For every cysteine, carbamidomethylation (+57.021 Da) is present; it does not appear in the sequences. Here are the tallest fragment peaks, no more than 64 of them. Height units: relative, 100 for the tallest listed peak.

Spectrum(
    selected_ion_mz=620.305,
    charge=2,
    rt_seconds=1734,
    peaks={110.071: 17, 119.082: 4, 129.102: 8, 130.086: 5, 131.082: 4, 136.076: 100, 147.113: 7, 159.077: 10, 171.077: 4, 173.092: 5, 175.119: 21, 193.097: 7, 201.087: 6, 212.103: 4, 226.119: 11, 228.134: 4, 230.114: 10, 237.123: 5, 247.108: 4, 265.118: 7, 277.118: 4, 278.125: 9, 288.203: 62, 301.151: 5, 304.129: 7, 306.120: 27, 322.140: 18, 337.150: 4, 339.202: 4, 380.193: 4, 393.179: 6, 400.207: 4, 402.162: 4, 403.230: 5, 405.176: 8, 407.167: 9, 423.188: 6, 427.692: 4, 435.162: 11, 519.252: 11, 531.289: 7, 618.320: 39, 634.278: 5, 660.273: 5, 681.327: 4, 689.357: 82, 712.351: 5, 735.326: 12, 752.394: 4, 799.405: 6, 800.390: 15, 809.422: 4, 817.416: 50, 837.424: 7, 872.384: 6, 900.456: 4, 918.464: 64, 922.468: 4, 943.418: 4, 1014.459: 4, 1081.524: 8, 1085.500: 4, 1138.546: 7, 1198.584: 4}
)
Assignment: TGYTQASQN[+0.9840]IR
Certainty: 0.99
Other possibilities: none
Modifications: deamidation on N9 | Elemental formula: C51H82N16O20 | Calculated mass: 1238.5891 Da | Share of listed intensity explained: 71% | From protein: Pancreatic triacylglycerol lipase (PNLIP, P16233) | Protein positions: 129-139 | Measured neutral mass: 1238.595 Da
Annotated peaks: 136.076: imm Y; 689.357: y6; 918.464: y8; 288.203: y2; 817.416: y7; 618.320: y5; 175.119: y1; 322.140: b3; 800.390: y7-NH3; 230.114: internal-TQ; 159.077: b2; 405.176: b4-H2O; 1081.524: y9; 531.289: y4; 304.129: b3-H2O; 265.118: internal-YT; 1138.546: y10; 799.405: y7-H2O; 423.188: b4; 393.179: internal-YTQ; 301.151: y5-NH3++; 237.123: internal-YT-CO; 403.230: y3; 131.082: a2; 402.162: internal-ASQN[+0.9840]; 400.207: y7-H2O++; 247.108: internal-YT-H2O; 900.456: y8-H2O; 212.103: internal-TQ-H2O

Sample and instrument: The sample under study is from Homo sapiens. Recorded for this sample: clinical group: histologically normal; time: adult; material: pancreas; extract: basic reversed-phase peptide fractionation; method: basic reversed-phase fractionation, LTQ Orbitrap Elite; fraction: 15. The proteins underwent trypsin digestion. Fragmentation by HCD.